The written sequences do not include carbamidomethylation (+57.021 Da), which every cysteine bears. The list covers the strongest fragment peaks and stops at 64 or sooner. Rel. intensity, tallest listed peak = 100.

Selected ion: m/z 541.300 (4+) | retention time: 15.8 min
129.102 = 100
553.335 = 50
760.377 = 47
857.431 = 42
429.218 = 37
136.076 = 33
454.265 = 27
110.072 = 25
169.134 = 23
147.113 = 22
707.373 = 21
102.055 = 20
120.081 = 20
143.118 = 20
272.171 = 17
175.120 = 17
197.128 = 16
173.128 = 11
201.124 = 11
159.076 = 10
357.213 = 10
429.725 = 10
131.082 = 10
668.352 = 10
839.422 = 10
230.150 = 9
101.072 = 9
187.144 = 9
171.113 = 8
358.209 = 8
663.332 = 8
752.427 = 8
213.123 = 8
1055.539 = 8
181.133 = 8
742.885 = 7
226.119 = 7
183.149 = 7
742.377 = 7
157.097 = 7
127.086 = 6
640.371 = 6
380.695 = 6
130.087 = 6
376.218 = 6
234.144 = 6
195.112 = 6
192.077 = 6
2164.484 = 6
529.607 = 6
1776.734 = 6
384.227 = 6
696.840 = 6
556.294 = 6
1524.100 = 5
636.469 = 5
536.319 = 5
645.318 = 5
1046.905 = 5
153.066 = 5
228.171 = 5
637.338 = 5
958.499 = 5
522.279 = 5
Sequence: KVEPVPVTKQ[+0.9840]PTPPSEAAASK
Confidence: 80%
Not ruled out: KVEPVPVTKQPTPPSEAAASK with an M+1 precursor 20%
Either deamidation, or the instrument picked a heavier isotope.
Protein match: Kinectin (KTN1, Q86UP2) | Residues: 142-162 | Neutral mass: 2161.171 Da
Marked peaks for the leading candidate: [(147.113, "y1"), (234.144, "y2"), (376.218, "y4"), (663.332, "y7"), (760.377, "y8"), (380.695, "y8++"), (857.431, "y9"), (429.218, "y9++"), (958.499, "y10"), (1055.539, "y11"), (707.373, "y14++"), (228.171, "b2"), (357.213, "b3"), (454.265, "b4"), (553.335, "b5"), (129.102, "y1-H2O"), (130.087, "y1-NH3"), (358.209, "y4-H2O"), (645.318, "y7-H2O"), (742.377, "y8-H2O"), (839.422, "y9-H2O"), (102.055, "imm. E")]

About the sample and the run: Sample origin: Homo sapiens. Sample details: material: peripheral blood mononuclear cells; treatment: inflammatory stimulation plus dexamethasone; extract: nuclear proteins; method: Q Exactive LC-MS/MS. The proteins had been digested by trypsin. The fragments were produced by HCD.